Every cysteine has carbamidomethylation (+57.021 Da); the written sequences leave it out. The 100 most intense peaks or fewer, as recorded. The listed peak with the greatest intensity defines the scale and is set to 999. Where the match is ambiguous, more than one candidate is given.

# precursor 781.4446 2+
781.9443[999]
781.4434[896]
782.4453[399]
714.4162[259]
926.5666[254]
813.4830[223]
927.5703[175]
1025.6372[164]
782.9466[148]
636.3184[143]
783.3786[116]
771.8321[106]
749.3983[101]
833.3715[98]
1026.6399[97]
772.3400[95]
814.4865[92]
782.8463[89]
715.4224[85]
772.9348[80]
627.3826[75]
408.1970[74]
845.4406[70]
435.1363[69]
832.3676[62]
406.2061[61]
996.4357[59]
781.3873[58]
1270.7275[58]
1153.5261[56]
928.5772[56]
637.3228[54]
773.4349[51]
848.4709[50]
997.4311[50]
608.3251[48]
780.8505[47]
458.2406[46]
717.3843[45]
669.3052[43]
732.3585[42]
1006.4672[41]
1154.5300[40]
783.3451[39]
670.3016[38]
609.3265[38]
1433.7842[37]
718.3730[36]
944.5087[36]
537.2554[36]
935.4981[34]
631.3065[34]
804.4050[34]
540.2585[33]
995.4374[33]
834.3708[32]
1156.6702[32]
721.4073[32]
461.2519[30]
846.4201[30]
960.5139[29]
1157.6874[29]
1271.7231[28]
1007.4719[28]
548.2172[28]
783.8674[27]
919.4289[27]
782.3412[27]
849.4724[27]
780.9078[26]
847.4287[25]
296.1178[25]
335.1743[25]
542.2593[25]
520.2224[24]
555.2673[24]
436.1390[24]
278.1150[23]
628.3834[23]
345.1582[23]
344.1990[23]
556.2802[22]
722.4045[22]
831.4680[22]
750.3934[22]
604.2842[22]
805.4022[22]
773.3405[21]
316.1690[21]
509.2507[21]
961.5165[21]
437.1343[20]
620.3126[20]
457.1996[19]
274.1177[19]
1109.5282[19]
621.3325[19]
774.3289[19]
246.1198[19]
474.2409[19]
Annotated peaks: y5 627.3826, y6 714.4162, y7 813.4830, y8 926.5666, y9 1025.6372, y10 1156.6702, y11 1270.7275, y12 1433.7842, y12++ 717.3843, b3 406.2061, b4 537.2554, b5 636.3184, b6 749.3983, b7 848.4709, b8 935.4981, b4-NH3 520.2224, a4 509.2507, a5 608.3251, a6 721.4073, p-NH3++ 772.9348, p++ 781.4434, internal-YN 278.1150, internal-MVI 344.1990, internal-NMV 345.1582, internal-NMVI 458.2406, a5 iso1 609.3265, y5 iso1 628.3834, b5 iso1 637.3228, y6 iso1 715.4224, a6 iso1 722.4045, p-NH3++ iso1 773.4349, p++ iso1 781.9443, p++ iso2 782.4453, p++ iso3 782.9466, y7 iso1 814.4865, b7 iso1 849.4724, y8 iso1 927.5703, y8 iso2 928.5772, y9 iso1 1026.6399, y11 iso1 1271.7231
Proposed sequence: KYNMVIVSPILER (near certain)
Probably co-isolated: M(ox)FLFSDGQANVGMK (2+), giving y3 335.1743, b3 408.1970, b4 555.2673, y8 804.4050, y9 919.4289, y10 1006.4672, y11 1153.5261

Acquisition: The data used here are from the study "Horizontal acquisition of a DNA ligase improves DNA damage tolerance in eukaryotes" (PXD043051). The sample originates from Adineta vaga. Sample details: material: whole animal soluble protein extract. Proteins were digested with trypsin. The instrument used was timsTOF Pro.